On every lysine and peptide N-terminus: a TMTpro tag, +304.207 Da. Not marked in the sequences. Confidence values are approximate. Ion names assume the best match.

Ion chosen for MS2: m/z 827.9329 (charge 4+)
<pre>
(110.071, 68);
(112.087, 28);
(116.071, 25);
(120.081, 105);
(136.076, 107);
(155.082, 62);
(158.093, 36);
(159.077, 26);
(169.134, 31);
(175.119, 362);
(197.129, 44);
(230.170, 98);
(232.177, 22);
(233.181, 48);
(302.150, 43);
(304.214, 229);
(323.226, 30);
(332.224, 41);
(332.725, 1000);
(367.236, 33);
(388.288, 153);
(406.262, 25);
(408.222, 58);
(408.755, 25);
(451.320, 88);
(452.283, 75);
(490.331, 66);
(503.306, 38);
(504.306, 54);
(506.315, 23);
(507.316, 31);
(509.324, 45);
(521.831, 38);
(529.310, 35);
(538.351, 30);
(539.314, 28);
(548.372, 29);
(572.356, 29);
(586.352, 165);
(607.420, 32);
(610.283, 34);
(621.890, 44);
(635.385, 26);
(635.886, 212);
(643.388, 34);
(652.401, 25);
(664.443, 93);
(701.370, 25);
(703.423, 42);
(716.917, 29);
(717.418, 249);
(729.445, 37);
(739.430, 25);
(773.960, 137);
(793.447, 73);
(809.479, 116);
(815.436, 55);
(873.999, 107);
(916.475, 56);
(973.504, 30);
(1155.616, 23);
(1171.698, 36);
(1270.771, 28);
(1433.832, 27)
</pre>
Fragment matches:
- y1, 175.12
- y2, 607.42
- y2 2+, 304.21
- y3, 664.44
- y3 2+, 332.73
- y4, 815.44
- y4 2+, 408.22
- b1, 406.26
- b4 2+, 521.83
- b5, 1171.70
- b5 2+, 586.35
- b6, 1270.77
- b6 2+, 635.89
- b7, 1433.83
- b7 2+, 717.42
- b8 2+, 773.96
- b9 2+, 809.48
- b10 2+, 874.00
- y1-NH3, 158.09
- int SA, 159.08
- int KG, 490.33
- imm(R-NH3), 112.09
- imm(F), 120.08
- imm(Y), 136.08
Sequences that fit: {"TKGFEVYLAEMSADNQTC[Trioxidation]GKR": 0.90}
Modified residues: trioxidation on C18; Monoisotopic mass: 3307.6998 Da; Precursor error: +0.8 ppm; Share of listed intensity explained: 66%; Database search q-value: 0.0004; Protein match: YLP motif-containing protein 1 (YLPM1, P49750); Precursor neutral mass: 3307.702 Da; Residues the ladder does not order: K2-F4, M11-T17

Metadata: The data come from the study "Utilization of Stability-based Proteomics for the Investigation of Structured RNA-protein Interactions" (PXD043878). organism=Homo sapiens. The enzyme used for digestion was trypsin. Acquisition details: instrument Orbitrap Exploris 480, fragmentation HCD.